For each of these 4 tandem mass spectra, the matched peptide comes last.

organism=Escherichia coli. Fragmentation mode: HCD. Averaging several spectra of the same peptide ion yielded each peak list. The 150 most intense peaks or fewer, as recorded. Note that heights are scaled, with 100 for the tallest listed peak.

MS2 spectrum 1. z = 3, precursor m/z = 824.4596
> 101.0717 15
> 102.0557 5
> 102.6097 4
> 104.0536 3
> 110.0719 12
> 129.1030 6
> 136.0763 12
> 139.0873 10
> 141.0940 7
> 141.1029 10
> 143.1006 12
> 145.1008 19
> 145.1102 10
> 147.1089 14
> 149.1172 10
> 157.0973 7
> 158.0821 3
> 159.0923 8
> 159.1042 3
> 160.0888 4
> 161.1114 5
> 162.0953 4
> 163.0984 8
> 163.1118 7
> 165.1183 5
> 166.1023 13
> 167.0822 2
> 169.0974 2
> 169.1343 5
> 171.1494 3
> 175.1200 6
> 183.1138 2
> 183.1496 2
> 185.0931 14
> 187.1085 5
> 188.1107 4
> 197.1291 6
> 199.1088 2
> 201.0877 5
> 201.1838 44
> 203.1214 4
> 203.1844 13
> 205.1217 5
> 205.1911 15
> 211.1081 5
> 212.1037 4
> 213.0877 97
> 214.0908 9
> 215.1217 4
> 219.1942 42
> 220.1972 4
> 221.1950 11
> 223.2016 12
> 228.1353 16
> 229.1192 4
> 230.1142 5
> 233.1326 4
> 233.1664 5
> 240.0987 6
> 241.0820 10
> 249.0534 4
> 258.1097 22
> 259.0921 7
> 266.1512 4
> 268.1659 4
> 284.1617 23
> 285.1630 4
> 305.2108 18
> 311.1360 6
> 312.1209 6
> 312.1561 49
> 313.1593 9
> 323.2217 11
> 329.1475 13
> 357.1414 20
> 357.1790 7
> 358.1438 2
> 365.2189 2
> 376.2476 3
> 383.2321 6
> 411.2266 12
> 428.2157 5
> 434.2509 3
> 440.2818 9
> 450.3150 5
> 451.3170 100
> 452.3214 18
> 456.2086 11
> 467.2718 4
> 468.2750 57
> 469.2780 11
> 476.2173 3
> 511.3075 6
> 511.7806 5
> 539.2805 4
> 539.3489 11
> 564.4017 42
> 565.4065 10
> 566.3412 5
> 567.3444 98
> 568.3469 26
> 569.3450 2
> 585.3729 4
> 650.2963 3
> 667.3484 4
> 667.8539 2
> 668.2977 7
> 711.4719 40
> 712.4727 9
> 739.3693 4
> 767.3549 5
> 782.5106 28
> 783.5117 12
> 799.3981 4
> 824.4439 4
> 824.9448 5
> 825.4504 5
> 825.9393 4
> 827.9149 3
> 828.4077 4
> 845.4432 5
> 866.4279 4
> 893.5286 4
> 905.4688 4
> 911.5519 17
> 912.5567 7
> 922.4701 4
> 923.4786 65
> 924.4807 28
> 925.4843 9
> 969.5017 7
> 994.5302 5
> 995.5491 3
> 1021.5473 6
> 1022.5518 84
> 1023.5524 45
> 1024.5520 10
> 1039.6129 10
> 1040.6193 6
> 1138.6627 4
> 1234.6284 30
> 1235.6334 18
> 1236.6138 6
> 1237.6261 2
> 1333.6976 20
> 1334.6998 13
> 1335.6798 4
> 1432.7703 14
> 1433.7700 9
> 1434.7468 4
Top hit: [+304.2054]-YVPSGDVPDVVQEAFIK[+304.2054]
Confidence in the match: 99%
Marked peaks: 101.0717 imm(Q), 102.0557 imm(E), 136.0763 imm(Y), 157.0973 PS-CO internal, 167.0822 PS-H2O internal, 169.1343 VP-CO internal, 185.0931 PS internal, 197.1291 VP internal, 201.0877 EA internal, 213.0877 PD internal, 214.0908 PD internal M+1, 228.1353 VQ internal, 230.1142 QE-CO internal, 240.0987 QE-H2O internal, 258.1097 QE internal, 266.1512 VPS-H2O internal, 284.1617 VPS internal, 285.1630 VPS internal M+1, 305.2108 tag ion, 311.1360 QEA-H2O internal, 312.1561 DVP internal, 313.1593 DVP internal M+1, 329.1475 QEA internal, 357.1414 PSGD internal, 357.1790 VQE internal, 358.1438 PSGD internal M+1, 411.2266 VPDV internal, 428.2157 VQEA internal, 440.2818 a(1), 451.3170 y(1), 452.3214 y(1) M+1, 456.2086 PSGDV internal, 468.2750 b(1), 469.2780 b(1) M+1, 476.2173 QEAF internal, 511.3075 y(6)-H2O++, 539.2805 PDVVQ internal, 539.3489 a(2), 564.4017 y(2), 565.4065 y(2) M+1, 567.3444 b(2), 568.3469 b(2) M+1, 569.3450 b(2) M+2, 711.4719 y(3), 712.4727 y(3) M+1, 782.5106 y(4), 783.5117 y(4) M+1, 905.4688 b(6)-H2O, 911.5519 y(5), 912.5567 y(5) M+1, 923.4786 b(6), 924.4807 b(6) M+1, 925.4843 b(6) M+2, 1022.5518 b(7), 1023.5524 b(7) M+1, 1024.5520 b(7) M+2, 1039.6129 y(6), 1040.6193 y(6) M+1, 1234.6284 b(9), 1235.6334 b(9) M+1, 1333.6976 b(10), 1334.6998 b(10) M+1, 1432.7703 b(11), 1433.7700 b(11) M+1

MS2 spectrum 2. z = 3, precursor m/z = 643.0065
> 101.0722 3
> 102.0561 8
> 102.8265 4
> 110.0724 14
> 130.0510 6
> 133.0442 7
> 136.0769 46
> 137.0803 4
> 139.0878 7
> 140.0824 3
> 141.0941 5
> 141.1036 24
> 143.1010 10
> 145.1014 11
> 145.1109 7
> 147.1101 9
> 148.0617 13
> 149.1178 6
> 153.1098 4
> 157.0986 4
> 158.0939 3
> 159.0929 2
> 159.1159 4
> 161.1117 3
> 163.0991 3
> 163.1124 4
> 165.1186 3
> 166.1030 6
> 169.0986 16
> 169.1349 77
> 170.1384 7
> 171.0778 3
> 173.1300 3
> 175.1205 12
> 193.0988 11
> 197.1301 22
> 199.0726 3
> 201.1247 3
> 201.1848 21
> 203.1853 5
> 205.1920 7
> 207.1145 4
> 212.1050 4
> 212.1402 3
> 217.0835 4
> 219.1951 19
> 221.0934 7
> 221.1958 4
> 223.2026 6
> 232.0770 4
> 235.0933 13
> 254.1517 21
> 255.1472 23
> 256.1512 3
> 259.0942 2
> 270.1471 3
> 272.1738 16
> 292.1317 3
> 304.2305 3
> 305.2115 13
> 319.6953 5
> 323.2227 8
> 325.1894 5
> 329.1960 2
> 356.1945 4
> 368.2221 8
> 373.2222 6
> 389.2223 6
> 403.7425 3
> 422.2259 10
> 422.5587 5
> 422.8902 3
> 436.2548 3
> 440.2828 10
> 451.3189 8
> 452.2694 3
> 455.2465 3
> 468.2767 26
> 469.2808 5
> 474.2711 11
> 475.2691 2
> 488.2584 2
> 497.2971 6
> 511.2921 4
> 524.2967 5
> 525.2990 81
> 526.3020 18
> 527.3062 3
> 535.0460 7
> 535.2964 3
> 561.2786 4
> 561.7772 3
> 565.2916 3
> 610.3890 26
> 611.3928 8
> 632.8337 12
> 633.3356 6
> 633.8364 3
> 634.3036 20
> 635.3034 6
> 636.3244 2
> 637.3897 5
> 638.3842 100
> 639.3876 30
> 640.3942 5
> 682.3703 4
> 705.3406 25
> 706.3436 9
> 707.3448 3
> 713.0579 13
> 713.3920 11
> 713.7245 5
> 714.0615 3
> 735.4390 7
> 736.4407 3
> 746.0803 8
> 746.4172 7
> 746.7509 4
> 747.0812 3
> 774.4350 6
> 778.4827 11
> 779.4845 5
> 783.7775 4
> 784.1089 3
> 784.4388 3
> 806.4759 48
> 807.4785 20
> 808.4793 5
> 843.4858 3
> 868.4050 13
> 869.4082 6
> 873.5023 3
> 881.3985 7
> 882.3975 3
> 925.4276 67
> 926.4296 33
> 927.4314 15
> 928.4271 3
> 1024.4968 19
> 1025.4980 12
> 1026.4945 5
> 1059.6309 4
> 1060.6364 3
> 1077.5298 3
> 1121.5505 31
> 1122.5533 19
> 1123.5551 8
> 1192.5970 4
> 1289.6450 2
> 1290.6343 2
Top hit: [+304.2054]-YGLPAPVGYAC[+57.0215]TTPR
Confidence in the match: 99%
Marked peaks: 133.0442 imm(C(cam)), 136.0769 imm(Y), 137.0803 imm(Y) M+1, 141.1036 PA-CO internal, 157.0986 VG internal, 158.0939 y(1)-NH3, 169.0986 PA internal, 169.1349 PV-CO internal, 170.1384 PV-CO internal M+1, 175.1205 y(1), 193.0988 GY-CO internal, 197.1301 PV internal, 221.0934 GY internal, 232.0770 AC[+57.0215] internal, 254.1517 PVG internal, 255.1472 y(2)-NH3, 256.1512 y(2)-NH3 M+1, 272.1738 y(2), 292.1317 GYA internal, 305.2115 tag ion, 325.1894 APVG internal, 356.1945 y(3)-NH3, 373.2222 y(3), 440.2828 a(1), 468.2767 b(1), 469.2808 b(1) M+1, 474.2711 y(4), 475.2691 y(4) M+1, 488.2584 PVGYA internal, 525.2990 b(2), 526.3020 b(2) M+1, 527.3062 b(2) M+2, 561.2786 y(10)++, 561.7772 y(10)++ M+1, 610.3890 a(3), 611.3928 a(3) M+1, 634.3036 y(5), 635.3034 y(5) M+1, 636.3244 y(12)-H2O++, 638.3842 b(3), 639.3876 b(3) M+1, 640.3942 b(3) M+2, 705.3406 y(6), 706.3436 y(6) M+1, 707.3448 y(6) M+2, 735.4390 b(4), 736.4407 b(4) M+1, 778.4827 a(5), 779.4845 a(5) M+1, 806.4759 b(5), 807.4785 b(5) M+1, 808.4793 b(5) M+2, 868.4050 y(7), 869.4082 y(7) M+1, 925.4276 y(8), 926.4296 y(8) M+1, 927.4314 y(8) M+2, 928.4271 y(8) M+3, 1024.4968 y(9), 1025.4980 y(9) M+1, 1026.4945 y(9) M+2, 1059.6309 b(8), 1060.6364 b(8) M+1, 1121.5505 y(10), 1122.5533 y(10) M+1, 1123.5551 y(10) M+2, 1192.5970 y(11), 1289.6450 y(12), 1290.6343 y(12) M+1

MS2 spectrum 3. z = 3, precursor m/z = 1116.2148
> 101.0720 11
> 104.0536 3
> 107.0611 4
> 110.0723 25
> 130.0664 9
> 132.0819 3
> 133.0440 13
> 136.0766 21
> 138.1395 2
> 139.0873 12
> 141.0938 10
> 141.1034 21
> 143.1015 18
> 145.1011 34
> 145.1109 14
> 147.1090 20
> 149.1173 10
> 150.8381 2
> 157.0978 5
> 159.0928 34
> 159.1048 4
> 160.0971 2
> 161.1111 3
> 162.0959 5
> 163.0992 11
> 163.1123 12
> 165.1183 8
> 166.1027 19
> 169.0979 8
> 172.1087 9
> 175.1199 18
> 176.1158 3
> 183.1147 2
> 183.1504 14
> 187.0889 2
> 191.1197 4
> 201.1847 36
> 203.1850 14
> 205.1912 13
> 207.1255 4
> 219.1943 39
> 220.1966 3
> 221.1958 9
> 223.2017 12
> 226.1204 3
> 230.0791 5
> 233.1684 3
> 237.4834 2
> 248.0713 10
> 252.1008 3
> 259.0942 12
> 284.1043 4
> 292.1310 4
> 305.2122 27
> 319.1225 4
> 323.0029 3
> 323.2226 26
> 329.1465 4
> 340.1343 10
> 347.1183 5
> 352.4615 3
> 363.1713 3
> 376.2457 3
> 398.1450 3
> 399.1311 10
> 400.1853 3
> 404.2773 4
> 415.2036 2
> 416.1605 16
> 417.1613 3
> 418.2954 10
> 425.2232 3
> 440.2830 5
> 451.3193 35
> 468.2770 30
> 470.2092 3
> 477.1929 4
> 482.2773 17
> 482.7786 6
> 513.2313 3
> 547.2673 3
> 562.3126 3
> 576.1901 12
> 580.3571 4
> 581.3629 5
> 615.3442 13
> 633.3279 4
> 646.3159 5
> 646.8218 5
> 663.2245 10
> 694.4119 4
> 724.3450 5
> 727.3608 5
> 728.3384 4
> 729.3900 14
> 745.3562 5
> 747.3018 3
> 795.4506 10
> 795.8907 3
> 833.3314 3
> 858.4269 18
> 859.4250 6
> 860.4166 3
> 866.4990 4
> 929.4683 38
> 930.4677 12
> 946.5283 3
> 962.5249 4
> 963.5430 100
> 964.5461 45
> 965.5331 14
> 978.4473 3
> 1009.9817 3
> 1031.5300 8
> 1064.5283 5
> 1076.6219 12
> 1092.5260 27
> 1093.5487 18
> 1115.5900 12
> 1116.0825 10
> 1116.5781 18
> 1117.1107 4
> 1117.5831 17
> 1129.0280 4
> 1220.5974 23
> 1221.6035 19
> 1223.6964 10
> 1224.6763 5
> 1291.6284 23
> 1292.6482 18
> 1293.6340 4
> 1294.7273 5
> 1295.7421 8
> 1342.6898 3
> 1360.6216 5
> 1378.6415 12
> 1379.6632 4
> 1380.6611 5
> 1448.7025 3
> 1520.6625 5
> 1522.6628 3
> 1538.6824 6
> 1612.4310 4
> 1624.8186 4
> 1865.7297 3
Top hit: [+304.2054]-YFNEAYQASC[+57.0215]WNDVAFIPATNEK[+304.2054]
Confidence in the match: 99%
Marked peaks: 101.0720 imm(Q), 133.0440 imm(C(cam)), 136.0766 imm(Y), 159.0928 imm(W), 160.0971 imm(W) M+1, 305.2122 tag ion, 329.1465 NDV internal, 363.1713 AYQ internal, 400.1853 NDVA internal, 416.1605 WND internal, 417.1613 WND internal M+1, 425.2232 y(5)-NH3++, 440.2830 a(1), 451.3193 y(1), 468.2770 b(1), 482.2773 y(6)++, 482.7786 y(6)++ M+1, 513.2313 PATNE internal, 576.1901 C[+57.0215]WND internal, 580.3571 y(2), 615.3442 b(2), 694.4119 y(3), 729.3900 b(3), 795.4506 y(4), 858.4269 b(4), 859.4250 b(4) M+1, 860.4166 b(4) M+2, 866.4990 y(5), 929.4683 b(5), 930.4677 b(5) M+1, 946.5283 y(6)-NH3, 963.5430 y(6), 964.5461 y(6) M+1, 965.5331 y(6) M+2, 1064.5283 a(6), 1076.6219 y(7), 1092.5260 b(6), 1220.5974 b(7), 1221.6035 b(7) M+1, 1223.6964 y(8), 1291.6284 b(8), 1292.6482 b(8) M+1, 1293.6340 b(8) M+2, 1294.7273 y(9), 1360.6216 b(9)-H2O, 1378.6415 b(9), 1379.6632 b(9) M+1, 1380.6611 b(9) M+2, 1520.6625 b(10)-H2O, 1538.6824 b(10)

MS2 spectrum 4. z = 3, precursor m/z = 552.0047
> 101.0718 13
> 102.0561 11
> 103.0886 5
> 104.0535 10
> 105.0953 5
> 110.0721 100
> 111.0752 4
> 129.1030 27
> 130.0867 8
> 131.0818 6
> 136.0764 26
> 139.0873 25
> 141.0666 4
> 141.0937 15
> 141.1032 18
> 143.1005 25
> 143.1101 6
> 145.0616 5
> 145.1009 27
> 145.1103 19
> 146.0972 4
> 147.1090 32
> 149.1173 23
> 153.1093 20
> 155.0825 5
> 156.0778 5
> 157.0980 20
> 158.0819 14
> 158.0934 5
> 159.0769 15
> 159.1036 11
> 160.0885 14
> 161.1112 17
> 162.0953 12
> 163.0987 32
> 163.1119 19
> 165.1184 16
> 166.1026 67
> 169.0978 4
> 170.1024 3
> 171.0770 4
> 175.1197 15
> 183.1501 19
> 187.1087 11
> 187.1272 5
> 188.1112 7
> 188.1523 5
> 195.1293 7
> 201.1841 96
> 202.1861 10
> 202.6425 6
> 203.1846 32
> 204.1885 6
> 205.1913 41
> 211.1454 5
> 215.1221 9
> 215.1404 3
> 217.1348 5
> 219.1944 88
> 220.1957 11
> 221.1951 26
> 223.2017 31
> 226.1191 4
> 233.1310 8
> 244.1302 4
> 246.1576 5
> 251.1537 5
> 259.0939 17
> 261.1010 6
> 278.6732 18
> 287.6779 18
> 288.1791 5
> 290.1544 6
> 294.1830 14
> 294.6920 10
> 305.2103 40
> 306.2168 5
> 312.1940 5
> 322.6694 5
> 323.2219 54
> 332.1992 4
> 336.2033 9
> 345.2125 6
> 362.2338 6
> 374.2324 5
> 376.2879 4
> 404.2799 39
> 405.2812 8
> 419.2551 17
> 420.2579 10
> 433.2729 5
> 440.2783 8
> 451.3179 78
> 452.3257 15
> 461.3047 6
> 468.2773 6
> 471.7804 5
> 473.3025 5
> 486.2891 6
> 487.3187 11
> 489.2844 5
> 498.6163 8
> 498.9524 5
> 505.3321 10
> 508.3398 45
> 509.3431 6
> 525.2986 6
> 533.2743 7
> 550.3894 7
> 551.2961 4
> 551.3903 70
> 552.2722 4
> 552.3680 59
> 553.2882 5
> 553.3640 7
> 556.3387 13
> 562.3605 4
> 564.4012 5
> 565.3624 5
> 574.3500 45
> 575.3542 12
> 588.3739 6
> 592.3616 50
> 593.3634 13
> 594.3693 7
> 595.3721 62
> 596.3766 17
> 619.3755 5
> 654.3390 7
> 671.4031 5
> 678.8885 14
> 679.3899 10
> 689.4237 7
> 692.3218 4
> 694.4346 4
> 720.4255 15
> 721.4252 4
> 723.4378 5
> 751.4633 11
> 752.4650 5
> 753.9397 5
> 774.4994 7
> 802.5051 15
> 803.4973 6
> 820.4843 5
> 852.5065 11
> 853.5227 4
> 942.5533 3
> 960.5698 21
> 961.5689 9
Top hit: [+304.2054]-VTSPITGVSGK[+304.2054]
Confidence in the match: 99%
Marked peaks: 226.1191 GVS-H2O internal, 244.1302 GVS internal, 246.1576 y(2)-NH3++, 294.1830 PIT-H2O internal, 305.2103 tag ion, 306.2168 tag ion M+1, 312.1940 PIT internal, 376.2879 a(1), 404.2799 b(1), 405.2812 b(1) M+1, 451.3179 y(1), 452.3257 y(1) M+1, 468.2773 PITGV internal, 487.3187 b(2)-H2O, 505.3321 b(2), 508.3398 y(2), 509.3431 y(2) M+1, 574.3500 b(3)-H2O, 575.3542 b(3)-H2O M+1, 592.3616 b(3), 593.3634 b(3) M+1, 594.3693 b(3) M+2, 595.3721 y(3), 596.3766 y(3) M+1, 671.4031 b(4)-H2O, 689.4237 b(4), 694.4346 y(4), 751.4633 y(5), 752.4650 y(5) M+1, 774.4994 a(5), 802.5051 b(5), 803.4973 b(5) M+1, 852.5065 y(6), 853.5227 y(6) M+1, 942.5533 b(7)-H2O, 960.5698 b(7), 961.5689 b(7) M+1